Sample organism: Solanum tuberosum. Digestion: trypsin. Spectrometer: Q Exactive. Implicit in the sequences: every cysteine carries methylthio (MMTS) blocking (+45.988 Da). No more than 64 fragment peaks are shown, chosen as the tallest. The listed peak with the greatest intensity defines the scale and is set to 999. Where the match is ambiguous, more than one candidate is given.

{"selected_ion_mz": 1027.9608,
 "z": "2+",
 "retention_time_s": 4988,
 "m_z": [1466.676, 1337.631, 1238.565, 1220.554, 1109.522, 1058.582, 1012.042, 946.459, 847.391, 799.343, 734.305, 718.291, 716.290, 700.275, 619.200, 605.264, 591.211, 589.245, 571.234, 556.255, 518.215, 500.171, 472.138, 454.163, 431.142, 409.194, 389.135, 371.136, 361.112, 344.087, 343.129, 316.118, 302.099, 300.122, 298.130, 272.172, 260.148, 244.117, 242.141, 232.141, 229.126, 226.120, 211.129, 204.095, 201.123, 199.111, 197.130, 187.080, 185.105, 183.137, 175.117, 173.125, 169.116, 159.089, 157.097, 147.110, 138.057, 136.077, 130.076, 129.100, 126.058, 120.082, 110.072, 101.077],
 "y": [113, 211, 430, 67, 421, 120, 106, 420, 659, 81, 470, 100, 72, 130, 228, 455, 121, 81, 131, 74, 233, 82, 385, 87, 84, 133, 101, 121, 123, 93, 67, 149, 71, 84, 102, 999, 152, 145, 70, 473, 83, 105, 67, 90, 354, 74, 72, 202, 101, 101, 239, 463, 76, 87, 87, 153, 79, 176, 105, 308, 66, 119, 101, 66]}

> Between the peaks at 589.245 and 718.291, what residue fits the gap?
The peaks are 129.046 apart, matching glutamate (E) with residue mass 129.043.

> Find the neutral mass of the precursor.
In daltons, 2053.907, from (m/z − 1.00728) × 2.

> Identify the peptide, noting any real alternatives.
SLSDGEEVEYVIESGNDGR (prob. 99%)

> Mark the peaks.
136.077 is imm. Y, 175.117 is y1, 201.123 is b2, 232.141 is y2, 302.099 is internal DGE, 431.142 is internal DGEE, 571.234 is b6-18, 589.245 is b6, 605.264 is y6, 700.275 is b7-18, 716.290 is y7-18, 718.291 is b7, 734.305 is y7, 799.343 is b8-18, 847.391 is y8, 946.459 is y9, 1109.522 is y10, 1220.554 is y11-18, 1238.565 is y11, 1337.631 is y12, 1466.676 is y13